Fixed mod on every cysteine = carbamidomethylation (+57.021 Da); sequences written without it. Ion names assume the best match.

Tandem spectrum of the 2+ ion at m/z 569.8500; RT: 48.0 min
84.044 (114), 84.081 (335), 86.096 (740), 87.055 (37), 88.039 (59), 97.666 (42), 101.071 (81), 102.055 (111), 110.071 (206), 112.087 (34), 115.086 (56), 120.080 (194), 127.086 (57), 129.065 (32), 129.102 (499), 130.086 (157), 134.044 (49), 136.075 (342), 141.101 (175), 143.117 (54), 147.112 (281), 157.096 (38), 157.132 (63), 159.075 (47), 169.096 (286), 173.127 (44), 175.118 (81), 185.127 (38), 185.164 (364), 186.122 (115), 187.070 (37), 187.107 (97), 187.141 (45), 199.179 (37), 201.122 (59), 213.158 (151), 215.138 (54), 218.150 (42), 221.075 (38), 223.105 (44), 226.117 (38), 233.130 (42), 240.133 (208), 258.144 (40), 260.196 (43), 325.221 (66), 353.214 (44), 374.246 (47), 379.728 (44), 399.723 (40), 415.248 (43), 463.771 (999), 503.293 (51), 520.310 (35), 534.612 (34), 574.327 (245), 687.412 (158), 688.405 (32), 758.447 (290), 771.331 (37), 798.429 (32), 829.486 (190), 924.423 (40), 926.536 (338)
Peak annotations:
84.081: imm(K-NH3)
86.096: imm(L/I)
112.087: imm(R-NH3)
129.102: y1-H2O
130.086: y1-NH3
141.101: int. PA-CO
147.112: y1
157.132: int. AI-CO
169.096: int. PA
185.127: int. AI
185.164: a2
201.122: y2-NH3
213.158: b2
218.150: y2
240.133: int. PAA
353.214: int. LPAA
374.246: y3
379.728: y7^2+
415.248: y8^2+
463.771: y9^2+
503.293: y4
520.310: y10^2+
574.327: y5
687.412: y6
758.447: y7
829.486: y8
926.536: y9
Putative IDs:
* VLPAAIAQ[Deamidated]RAK, probability 99%
Modifications: deamidation on Q8
Monoisotopic mass: 1137.6870 Da
Precursor error: -1.4 ppm
Cleavages seen: 10 of 10
Residues the ladder does not order: none

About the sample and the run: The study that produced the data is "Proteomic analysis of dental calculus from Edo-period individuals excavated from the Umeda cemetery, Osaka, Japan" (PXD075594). Sample details: organism: Homo sapiens; material: dental calculus (archaeological). The sample was digested using trypsin. Setup: Q Exactive Plus, HCD.